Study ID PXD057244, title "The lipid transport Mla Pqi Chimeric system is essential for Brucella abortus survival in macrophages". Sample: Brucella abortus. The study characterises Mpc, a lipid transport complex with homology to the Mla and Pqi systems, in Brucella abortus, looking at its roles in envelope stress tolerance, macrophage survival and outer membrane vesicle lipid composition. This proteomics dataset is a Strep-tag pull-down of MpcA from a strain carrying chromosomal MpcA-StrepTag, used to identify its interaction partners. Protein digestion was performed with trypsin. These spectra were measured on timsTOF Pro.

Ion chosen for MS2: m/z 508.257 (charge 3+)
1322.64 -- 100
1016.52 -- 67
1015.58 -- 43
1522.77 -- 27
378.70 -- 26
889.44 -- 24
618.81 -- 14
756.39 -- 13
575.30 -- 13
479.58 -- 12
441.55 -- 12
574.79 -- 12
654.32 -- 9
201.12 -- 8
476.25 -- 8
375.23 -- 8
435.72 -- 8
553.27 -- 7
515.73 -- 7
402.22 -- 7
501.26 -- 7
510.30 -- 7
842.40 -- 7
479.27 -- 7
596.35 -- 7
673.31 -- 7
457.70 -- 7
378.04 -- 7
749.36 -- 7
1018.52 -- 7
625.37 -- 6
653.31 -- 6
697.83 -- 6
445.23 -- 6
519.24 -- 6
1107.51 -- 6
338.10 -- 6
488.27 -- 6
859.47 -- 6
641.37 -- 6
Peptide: SLSSMKGEREEAAK, 90%
Modifications: none
Formula: C61H107N19O24S
Theoretical neutral mass: 1521.7457 Da
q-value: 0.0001
Protein: 6-phosphogluconate dehydrogenase, decarboxylating (gnd, Q579X5)
Protein positions: 290-303
Taxon: Brucella abortus
Stretches of unproven order: S1-L2, M5-K6, G7-E10, E11-A12, A13-K14
What each peak is: 201.12 (b2); 441.55 (y12+++); 445.23 (y8++); 553.27 (b10++); 574.79 (y10++); 653.31 (b12++); 889.44 (y8); 1322.64 (y12); 1522.77 (prec)